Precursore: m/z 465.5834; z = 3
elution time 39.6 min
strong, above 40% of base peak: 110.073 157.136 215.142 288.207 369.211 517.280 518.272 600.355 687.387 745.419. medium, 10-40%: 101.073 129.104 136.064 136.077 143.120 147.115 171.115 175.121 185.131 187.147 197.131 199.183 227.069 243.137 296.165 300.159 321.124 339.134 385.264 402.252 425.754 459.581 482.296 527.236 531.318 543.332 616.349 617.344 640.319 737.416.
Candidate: QDGMIIHGGTPLR
How sure: almost certain, 99%
Runners-up: none
PTMs: none; Elemental formula: C59H99N19O18S; Explained intensity: 39%; Protein match: 3-phosphoshikimate 1-carboxyvinyltransferase (aroA, A0AB35G0P4); Organism: Leuconostoc gelidum; Residues the ladder does not order: Q1-M4, G9-T10
Peak assignments: a1 101.073 | immonium H 110.073 | y1 175.121 | b2-NH3 227.069 | y2 288.207 | y7^2+ 369.211 | y3 385.264 | y8^2+ 425.754 | p-H2O^3+ 459.581 | y9^2+ 482.296 | b5-H2O 527.236 | y5 543.332 | y6 600.355 | b6-H2O 640.319 | y7 737.416
Further peaks fit a co-eluting peptide: ELAVDNIR (2+), giving b2 243.137 | y3 402.252 | y4 517.280 | y5 616.349 | y6 687.387

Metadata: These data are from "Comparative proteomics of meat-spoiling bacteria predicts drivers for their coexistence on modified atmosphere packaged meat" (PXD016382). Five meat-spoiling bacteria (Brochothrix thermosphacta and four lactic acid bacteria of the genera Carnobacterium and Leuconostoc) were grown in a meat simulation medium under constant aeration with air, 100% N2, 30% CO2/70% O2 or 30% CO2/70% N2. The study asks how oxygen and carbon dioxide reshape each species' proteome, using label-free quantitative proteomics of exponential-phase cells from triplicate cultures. Sample details: material: bacterial cells; medium: meat simulation medium; time: exponential growth phase. Proteins were proteolysed with trypsin. How were the spectra acquired? On Q Exactive HF-X, using HCD.